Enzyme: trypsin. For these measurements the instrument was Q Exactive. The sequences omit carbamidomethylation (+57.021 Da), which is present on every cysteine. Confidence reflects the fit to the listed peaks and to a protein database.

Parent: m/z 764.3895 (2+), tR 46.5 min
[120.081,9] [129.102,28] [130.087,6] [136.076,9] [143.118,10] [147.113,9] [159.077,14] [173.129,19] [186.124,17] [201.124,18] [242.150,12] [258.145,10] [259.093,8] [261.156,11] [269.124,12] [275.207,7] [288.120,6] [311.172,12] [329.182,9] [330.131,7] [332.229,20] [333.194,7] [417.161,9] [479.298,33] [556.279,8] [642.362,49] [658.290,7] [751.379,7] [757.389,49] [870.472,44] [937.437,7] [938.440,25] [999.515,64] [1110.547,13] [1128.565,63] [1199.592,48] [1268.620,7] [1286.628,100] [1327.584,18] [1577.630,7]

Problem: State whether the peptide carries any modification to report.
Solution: Nope.

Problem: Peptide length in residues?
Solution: A total of 14 residues.

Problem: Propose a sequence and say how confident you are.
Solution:
* AGISAEEIDYFGKK - 0.99

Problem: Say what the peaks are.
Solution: F immonium 120.081 | y1-18 129.102 | y1-17 130.087 | Y immonium 136.076 | y1 147.113 | int(SA) 159.077 | int(IS-28) 173.129 | int(GK) 186.124 | int(IS) 201.124 | b3 242.150 | int(GIS) 258.145 | int(EE) 259.093 | y2 275.207 | int(SAE) 288.120 | b4-18 311.172 | b4 329.182 | int(AEE) 330.131 | y3 332.229 | int(FGK) 333.194 | int(SAEE) 417.161 | y4 479.298 | y5 642.362 | y6 757.389 | y7 870.472 | y8 999.515 | y9-18 1110.547 | y9 1128.565 | y10 1199.592 | y11-18 1268.620 | y11 1286.628

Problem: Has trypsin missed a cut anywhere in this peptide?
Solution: 1 left uncut: after K13.

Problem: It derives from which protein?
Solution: Pseudouridine-5'-phosphate glycosidase (yeiN, A0A0B7GQT0, Treponema phagedenis), residues 71 to 84.